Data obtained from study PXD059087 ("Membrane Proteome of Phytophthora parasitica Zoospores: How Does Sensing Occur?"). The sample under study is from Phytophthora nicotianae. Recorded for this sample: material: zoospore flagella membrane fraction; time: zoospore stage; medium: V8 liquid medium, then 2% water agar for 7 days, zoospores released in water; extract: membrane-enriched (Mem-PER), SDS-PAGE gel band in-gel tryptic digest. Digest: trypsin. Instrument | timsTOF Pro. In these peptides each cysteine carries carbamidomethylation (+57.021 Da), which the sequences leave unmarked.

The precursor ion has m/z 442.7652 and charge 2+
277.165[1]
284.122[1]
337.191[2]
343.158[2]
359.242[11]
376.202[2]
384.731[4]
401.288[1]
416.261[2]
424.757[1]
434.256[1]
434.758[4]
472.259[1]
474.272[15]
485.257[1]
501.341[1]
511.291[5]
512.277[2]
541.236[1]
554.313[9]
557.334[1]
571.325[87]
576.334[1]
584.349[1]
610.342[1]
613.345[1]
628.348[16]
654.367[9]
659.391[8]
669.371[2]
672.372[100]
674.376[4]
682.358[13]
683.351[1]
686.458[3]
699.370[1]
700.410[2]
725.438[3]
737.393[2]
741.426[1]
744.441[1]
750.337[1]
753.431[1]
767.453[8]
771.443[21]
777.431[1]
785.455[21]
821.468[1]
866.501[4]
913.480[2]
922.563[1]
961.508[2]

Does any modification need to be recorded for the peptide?
Negative.

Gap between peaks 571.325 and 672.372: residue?
Measured gap 101.047 versus residue mass 101.048: a match to threonine (T).

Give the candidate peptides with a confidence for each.
VLTPDALR (almost certain)

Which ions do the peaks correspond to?
277.165 y5-H2O++, 359.242 y3+, 434.256 p-NH3++, 474.272 y4+, 571.325 y5+, 654.367 y6-H2O+, 672.372 y6+, 767.453 y7-H2O+, 785.455 y7+